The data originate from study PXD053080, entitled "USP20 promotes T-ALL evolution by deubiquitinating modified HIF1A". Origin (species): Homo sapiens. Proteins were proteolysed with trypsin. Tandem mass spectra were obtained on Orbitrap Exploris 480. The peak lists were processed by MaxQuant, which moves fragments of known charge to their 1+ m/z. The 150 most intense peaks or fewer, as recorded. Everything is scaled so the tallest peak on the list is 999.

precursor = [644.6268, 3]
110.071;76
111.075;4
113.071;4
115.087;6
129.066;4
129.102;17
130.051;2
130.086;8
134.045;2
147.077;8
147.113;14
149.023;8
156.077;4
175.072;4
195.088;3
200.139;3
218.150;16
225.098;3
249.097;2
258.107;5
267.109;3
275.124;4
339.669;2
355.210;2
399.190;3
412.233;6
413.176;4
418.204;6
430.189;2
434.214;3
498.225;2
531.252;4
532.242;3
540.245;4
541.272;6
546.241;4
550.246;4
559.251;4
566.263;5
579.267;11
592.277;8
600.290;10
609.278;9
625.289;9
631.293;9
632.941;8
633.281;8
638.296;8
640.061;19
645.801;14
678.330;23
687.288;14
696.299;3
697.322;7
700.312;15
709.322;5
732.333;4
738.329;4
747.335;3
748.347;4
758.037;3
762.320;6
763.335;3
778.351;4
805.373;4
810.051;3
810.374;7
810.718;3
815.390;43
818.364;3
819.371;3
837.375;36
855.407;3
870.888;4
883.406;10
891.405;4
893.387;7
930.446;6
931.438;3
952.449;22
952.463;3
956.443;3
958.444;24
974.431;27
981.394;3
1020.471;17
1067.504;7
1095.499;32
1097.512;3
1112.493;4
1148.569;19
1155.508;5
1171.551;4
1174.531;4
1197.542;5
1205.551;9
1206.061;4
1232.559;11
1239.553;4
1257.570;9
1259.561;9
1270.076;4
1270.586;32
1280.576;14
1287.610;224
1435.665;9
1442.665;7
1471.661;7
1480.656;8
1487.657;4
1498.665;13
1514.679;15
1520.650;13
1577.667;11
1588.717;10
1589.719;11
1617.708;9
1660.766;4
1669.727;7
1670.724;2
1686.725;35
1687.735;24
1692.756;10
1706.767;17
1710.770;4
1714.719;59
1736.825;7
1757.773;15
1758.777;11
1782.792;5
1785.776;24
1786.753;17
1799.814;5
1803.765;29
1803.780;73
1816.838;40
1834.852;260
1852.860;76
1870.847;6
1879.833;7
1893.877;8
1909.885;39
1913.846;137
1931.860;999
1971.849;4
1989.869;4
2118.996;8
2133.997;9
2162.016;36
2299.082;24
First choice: SSSRPC(+57.02)SPVHHHEGHAK plus a sodium ion in place of a proton (+21.982 Da), site not determined
Assignment confidence: 40%
Peaks accounted for: 110.07 = Imm-H, 111.08 = Imm-H 13C, 129.10 = y1-H2O, 130.09 = y1-NH3, 147.08 = a2, 147.11 = y1, 175.07 = b2, 200.14 = y2-H2O, 218.15 = y2, 355.21 = y3, 412.23 = y4, 418.20 = b4, 430.19 = b8++, 498.23 = b5-NH3, 700.31 = y6, 762.32 = b7, 819.37 = y7-H2O, 837.38 = y7, 870.89 = y15-NH3++, 893.39 = b16++, 930.45 = a9, 958.44 = b9, 974.43 = y8, 1067.50 = a10, 1095.50 = b10, 1232.56 = b11, 1257.57 = y11, 1514.68 = y13, 1520.65 = b13, 1577.67 = b14, 1686.73 = a15, 1687.74 = a15 13C, 1714.72 = b15, 1757.77 = a16, 1758.78 = a16 13C, 1785.78 = b16, 1931.86 = p